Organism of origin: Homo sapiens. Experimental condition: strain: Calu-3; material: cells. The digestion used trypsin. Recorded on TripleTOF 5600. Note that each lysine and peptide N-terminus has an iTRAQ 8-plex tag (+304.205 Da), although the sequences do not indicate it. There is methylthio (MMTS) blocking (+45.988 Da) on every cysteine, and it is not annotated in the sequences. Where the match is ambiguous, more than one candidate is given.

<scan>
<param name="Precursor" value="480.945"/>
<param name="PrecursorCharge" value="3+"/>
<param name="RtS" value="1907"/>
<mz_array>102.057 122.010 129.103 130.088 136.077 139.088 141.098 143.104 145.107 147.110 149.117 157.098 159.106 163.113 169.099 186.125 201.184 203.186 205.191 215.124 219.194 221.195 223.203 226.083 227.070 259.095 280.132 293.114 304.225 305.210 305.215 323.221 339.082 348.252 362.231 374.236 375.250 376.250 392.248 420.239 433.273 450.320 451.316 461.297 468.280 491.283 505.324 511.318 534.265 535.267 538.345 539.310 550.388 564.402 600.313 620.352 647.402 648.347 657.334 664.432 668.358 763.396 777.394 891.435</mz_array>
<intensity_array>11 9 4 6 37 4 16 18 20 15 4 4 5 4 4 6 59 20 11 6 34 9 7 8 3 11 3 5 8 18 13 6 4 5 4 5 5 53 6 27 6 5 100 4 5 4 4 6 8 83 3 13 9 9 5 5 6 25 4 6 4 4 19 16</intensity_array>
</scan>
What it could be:
1. DDLENVK: 0.99
Molecular formula: C48[13C]14H105N15[15N]2O21 | Share of listed intensity explained: 37% | Bond coverage: 6 of 6 | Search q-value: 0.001 | Protein match: Integrin beta-1 (ITGB1, P05556) | Measured neutral mass: 1439.813 Da | Residues the ladder does not order: none
Matched peaks: intact tag at 305.22 | a1 at 392.25 | b1 at 420.24 | y1 at 451.32 | b2 at 535.27 | y2 at 550.39 | a3 at 620.35 | y3-17 at 647.40 | b3 at 648.35 | y3 at 664.43 | b4 at 777.39 | b5 at 891.44